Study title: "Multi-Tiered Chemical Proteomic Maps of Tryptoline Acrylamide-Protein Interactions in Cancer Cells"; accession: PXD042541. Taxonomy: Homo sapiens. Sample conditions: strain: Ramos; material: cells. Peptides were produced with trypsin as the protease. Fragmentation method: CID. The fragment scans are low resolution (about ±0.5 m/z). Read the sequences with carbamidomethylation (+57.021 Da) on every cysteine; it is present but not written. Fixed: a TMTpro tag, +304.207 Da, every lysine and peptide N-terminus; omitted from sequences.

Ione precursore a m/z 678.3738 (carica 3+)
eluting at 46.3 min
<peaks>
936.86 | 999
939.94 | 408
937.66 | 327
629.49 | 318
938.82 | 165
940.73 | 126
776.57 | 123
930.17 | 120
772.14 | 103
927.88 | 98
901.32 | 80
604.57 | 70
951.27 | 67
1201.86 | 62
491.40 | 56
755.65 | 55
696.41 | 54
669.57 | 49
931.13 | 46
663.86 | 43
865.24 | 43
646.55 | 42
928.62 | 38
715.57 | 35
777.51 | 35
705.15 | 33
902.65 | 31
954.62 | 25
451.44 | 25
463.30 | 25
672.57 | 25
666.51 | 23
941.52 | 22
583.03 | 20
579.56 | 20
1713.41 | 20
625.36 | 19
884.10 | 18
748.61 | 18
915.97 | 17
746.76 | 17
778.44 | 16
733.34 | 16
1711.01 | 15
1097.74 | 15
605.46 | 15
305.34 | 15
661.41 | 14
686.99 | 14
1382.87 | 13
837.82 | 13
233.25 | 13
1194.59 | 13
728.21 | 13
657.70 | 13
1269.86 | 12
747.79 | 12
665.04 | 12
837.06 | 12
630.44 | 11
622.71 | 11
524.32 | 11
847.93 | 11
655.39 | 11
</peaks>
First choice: WIGDKEATYGER
Assignment confidence: 0.99
Chemical formula: C79[13C]14H143N19[15N]4O27 | Calculated monoisotopic mass: 2032.0875 Da | Error: +5.9 ppm | Intensity explained: 26% | Bond coverage: 7 of 11 | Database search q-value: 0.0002 | Protein: Ribonucleoside-diphosphate reductase subunit M2 (RRM2, P31350) | Species: Homo sapiens | Residues whose order the peaks leave open: G3-D4, K5-E6, Y9-E11
Annotation: 696.41 -> y6, 629.49 -> y8 2+, 715.57 -> y10 2+, 772.14 -> y11 2+, 491.40 -> b1, 604.57 -> b2, 776.57 -> b4, 669.57 -> b6 2+, 705.15 -> b7 2+, 755.65 -> b8 2+, 930.17 -> b11 2+, 463.30 -> a1, 672.57 -> precursor-H2O 3+, 605.46 -> b2 isotope, 777.51 -> b4 isotope